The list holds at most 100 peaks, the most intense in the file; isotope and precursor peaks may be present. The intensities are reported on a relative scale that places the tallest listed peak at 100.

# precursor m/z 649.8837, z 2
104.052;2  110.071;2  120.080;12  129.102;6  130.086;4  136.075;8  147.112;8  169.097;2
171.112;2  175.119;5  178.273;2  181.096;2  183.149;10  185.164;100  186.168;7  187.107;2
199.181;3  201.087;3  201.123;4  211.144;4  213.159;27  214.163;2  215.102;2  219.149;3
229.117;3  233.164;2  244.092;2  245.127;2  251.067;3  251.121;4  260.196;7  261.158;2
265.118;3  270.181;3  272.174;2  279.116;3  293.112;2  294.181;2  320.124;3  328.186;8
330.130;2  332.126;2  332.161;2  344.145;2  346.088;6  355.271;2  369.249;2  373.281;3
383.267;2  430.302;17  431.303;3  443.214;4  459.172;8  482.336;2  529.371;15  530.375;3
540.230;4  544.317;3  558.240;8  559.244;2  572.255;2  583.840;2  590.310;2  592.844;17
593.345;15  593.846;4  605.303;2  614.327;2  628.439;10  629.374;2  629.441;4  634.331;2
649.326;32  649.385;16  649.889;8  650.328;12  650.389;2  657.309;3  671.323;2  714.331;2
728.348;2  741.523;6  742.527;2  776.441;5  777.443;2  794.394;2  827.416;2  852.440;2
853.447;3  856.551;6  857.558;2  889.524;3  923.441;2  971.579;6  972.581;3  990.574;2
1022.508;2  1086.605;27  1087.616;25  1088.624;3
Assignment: LVDDDLVVGLIK
Confidence in the match: high, 99%
PTMs: none
Chemical formula: C59H103N13O19
Calculated mass: 1297.7493 Da
Precursor mass error: +2.7 ppm
Matched intensity: 59%
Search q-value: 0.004
Neutral mass: 1297.753 Da
Cleavage: one end was not made by the enzyme
Order taken from the database: L1-V2
Annotated peaks: 129.10 is y1-H2O | 130.09 is y1-NH3 | 147.11 is y1 | 171.11 is GL internal | 185.16 is a2 | 186.17 is a2 M+1 | 187.11 is VD-CO internal | 201.12 is DL-CO internal | 213.16 is b2 | 214.16 is b2 M+1 | 215.10 is VD internal | 229.12 is DL internal | 260.20 is y2 | 270.18 is VGL internal | 328.19 is b3 | 330.13 is VDD internal | 344.15 is DDL internal | 346.09 is DDD internal | 355.27 is y3-H2O | 369.25 is LVVG internal | 373.28 is y3 | 383.27 is VGLI internal | 430.30 is y4 | 431.30 is y4 M+1 | 443.21 is b4 | 459.17 is DDDL internal | 529.37 is y5 | 530.38 is y5 M+1 | 540.23 is b5-H2O | 558.24 is b5 | 559.24 is b5 M+1 | 628.44 is y6 | 629.44 is y6 M+1 | 671.32 is b6 | 741.52 is y7 | 742.53 is y7 M+1 | 856.55 is y8 | 857.56 is y8 M+1 | 971.58 is y9 | 972.58 is y9 M+1 | 1086.61 is y10 | 1087.62 is y10 M+1 | 1088.62 is y10 M+2

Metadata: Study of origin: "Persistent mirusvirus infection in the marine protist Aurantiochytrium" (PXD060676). Conditions of this sample: organism: Aurantiochytrium limacinum; strain: ATCC MYA-1381. Protease used: trypsin. Spectra were recorded on Orbitrap Fusion Lumos using HCD fragmentation.